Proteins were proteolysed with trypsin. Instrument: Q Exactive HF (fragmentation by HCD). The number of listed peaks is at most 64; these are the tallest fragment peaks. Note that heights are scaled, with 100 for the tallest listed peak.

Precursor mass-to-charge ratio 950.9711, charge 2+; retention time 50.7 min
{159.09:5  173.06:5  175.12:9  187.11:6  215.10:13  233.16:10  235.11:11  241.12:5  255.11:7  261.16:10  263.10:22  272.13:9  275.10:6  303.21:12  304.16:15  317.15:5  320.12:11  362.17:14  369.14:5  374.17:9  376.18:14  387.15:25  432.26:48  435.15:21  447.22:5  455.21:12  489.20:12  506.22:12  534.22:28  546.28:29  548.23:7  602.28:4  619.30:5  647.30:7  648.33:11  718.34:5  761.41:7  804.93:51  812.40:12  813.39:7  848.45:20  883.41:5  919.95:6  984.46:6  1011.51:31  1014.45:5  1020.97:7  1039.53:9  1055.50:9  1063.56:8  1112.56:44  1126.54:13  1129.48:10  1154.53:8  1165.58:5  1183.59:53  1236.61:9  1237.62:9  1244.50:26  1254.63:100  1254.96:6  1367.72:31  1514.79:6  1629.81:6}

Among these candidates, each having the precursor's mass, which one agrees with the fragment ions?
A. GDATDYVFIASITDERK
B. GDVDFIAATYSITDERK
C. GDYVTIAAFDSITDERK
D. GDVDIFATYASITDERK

Answer: B
Matches (b and y ions) = 6 for A, 18 for B, 6 for C and 14 for D.

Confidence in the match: confident
Peaks accounted for: y(11) 1254.63; y(10) 1183.59; y(3) 432.26; y(9) 1112.56; y(8) 1011.51; y(12) 1367.72; b(5) 534.22; b(4) 387.15; internal-DF 263.10; y(7) 848.45; internal-DFI 376.18; internal-VDF 362.17; internal-DV 215.10; y(2) 303.21; a(5) 506.22; y(5) 648.33; internal-DF-28 235.11; internal-FI-28 233.16; internal-FI 261.16; b(3) 272.13; y(11)-17 1237.62; y(6) 761.41; b(6) 647.30; y(13) 1514.79; y(14) 1629.81; internal-DV-28 187.11; b(7) 718.34; y(11)-17(2+) 619.30; b(4)-18 369.14; y(10)-18 1165.58; b(2) 173.06; internal-DFIA 447.22